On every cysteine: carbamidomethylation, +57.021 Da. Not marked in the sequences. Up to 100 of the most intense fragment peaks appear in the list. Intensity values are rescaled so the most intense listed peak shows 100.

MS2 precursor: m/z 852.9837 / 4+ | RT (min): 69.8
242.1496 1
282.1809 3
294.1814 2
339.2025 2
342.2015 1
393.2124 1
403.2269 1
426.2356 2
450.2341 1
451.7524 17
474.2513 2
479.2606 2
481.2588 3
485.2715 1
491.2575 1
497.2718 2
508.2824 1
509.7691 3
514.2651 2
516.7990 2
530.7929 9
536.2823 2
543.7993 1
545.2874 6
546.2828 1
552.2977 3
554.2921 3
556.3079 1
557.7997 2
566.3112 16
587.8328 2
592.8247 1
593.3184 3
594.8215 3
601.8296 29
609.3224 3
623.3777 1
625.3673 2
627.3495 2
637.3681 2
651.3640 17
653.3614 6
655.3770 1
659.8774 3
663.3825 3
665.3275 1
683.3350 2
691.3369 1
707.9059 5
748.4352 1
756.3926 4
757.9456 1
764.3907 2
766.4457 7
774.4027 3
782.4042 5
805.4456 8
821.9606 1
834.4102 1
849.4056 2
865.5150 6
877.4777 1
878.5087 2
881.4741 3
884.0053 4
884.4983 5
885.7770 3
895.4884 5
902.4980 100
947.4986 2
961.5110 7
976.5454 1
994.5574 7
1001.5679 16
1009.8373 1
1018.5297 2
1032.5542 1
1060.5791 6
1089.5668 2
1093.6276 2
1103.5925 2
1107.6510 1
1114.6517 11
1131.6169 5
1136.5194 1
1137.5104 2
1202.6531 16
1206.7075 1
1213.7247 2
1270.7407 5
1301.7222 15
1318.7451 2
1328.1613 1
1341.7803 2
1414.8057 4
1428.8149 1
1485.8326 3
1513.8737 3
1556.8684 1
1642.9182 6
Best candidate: ILALHDPSNVAAVIVEPLAGSAGVLVPPVGYLEK
Estimated probability: 99%
PTMs: none
Error: -0.3 ppm
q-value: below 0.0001
Organism: Cupriavidus necator
Observed mass: 3407.906 Da
Order not fixed by the main ion series: I1-D6, P7-N9, P17-L18, P28-V29, Y31-K34
Peak identities: internal VAA (242.1496) | internal PLA (282.1809) | internal VPP (294.1814) | internal PLAG (339.2025) | internal IVE (342.2015) | y7^2 (403.2269) | internal PLAGS (426.2356) | y8^2 (451.7524) | b9^2 (481.2588) | internal PLAGSA (497.2718) | internal PPVGY (514.2651) | b10^2 (530.7929) | y4 (552.2977) | b11-NH3^2 (557.7997) | b11^2 (566.3112) | b12-H2O^2 (592.8247) | b12-NH3^2 (593.3184) | b12^2 (601.8296) | y5 (609.3224) | internal PPVGYL (627.3495) | b13^2 (651.3640) | b6 (663.3825) | b14^2 (707.9059) | b15-H2O^2 (748.4352) | y7 (805.4456) | b16^2 (821.9606) | y18^2 (884.0053) | y8 (902.4980) | b9 (961.5110) | y9 (1001.5679) | b10 (1060.5791) | y10 (1114.6517) | b11 (1131.6169) | b12 (1202.6531) | y11 (1213.7247) | y12 (1270.7407) | b13 (1301.7222) | y13 (1341.7803) | b14 (1414.8057) | y14 (1428.8149) | y15 (1485.8326) | b15 (1513.8737) | y16 (1556.8684) | b16 (1642.9182)

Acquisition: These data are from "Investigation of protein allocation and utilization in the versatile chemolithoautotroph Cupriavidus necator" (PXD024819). The sample was taken from Cupriavidus necator H16. Bead-beating lysis in urea/TEAB, DTT reduction, chloroacetamide alkylation, Lys-C and trypsin digestion, SPE cleanup; nanoLC C18 (50 cm) 90 min gradient on Q Exactive HF, data-dependent top-8 acquisition, label-free. Conditions of this sample: strain: H16 (DSM 428); genome: GCA_000009285.2; material: whole cells; setting: chemostat steady state; medium: minimal medium, ammonium limitation (fructose carbon source); dilution rate: 0.20 per hour. Cleavage enzyme: trypsin. Instrument: Q Exactive HF (fragmentation by HCD).